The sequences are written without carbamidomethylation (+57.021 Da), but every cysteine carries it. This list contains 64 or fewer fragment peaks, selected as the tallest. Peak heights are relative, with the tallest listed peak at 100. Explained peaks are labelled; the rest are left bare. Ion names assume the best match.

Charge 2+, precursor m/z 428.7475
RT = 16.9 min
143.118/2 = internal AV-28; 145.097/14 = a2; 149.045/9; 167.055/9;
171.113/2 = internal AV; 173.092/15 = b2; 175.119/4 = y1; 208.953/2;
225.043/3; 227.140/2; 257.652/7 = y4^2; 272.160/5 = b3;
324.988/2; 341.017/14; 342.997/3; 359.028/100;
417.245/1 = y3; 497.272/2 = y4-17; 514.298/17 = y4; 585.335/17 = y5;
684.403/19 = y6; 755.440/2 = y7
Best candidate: TAVAPIER (99%)
Monoisotopic mass: 855.4814 Da; Intensity explained: 43%; Bond coverage: 6 of 7; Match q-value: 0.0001

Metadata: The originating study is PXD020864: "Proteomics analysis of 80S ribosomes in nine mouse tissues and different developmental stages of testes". The sample analysed here came from Mus musculus. Sample conditions: material: brain; time: adult; extract: 80S ribosome (monosome) proteins. The proteins underwent trypsin digestion. Fragment spectra were generated by HCD and measured on Orbitrap Fusion Lumos.